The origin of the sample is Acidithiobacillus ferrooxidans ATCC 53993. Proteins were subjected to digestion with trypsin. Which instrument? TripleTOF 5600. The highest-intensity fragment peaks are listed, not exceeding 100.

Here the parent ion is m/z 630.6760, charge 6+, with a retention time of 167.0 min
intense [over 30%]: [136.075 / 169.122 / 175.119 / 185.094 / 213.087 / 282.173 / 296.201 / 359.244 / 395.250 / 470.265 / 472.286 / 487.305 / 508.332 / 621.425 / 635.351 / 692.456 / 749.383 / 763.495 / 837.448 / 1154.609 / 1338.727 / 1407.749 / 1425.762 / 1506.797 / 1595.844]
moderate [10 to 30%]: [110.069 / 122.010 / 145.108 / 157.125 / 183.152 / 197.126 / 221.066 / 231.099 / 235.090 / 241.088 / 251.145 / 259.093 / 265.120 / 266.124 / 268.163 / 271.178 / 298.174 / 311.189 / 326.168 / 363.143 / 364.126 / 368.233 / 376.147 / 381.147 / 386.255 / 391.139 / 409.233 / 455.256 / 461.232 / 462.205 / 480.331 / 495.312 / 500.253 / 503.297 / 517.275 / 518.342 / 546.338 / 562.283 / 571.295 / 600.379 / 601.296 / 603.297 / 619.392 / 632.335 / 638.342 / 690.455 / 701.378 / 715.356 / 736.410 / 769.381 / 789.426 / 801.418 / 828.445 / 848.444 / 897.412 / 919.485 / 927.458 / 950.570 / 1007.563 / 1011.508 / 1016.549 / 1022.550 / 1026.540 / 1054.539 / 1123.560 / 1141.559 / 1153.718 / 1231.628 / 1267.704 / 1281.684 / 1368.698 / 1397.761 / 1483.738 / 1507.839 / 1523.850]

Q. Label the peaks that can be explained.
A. 175.119 = y1 +R, 359.244 = y3 +AI, 487.305 = y4 +Q, 600.379 = y5 +I, 749.383 = y6 +C(mmts), 848.444 = y7 +V, 919.485 = y8 +A, 1016.549 = y9 +P, 1231.628 = y12 +GAS, 1368.698 = y13 +H, 1483.738 = y14 +D, 282.173 = b1 +(itraq4)-H, 395.250 = b2 +L, 508.332 = b3 +I, 621.425 = b4 +L, 692.456 = b5 +A, 763.495 = b6 +A, 1338.727 = b23++, 271.178 = y2-NH3, 470.265 = y4-NH3, 500.253 = y9-NH3++, 1506.797 = b27-H2O++, 266.124 = internal HGA, 546.338 = internal PVVLH, 110.069 = Imm-H, 136.075 = Imm-Y, 145.108 = cleaved tag

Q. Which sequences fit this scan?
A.
- (itraq4)-HLILAAIEEYPDIPVVLHQDHGASPAVC(mmts)IQAIR (0.99)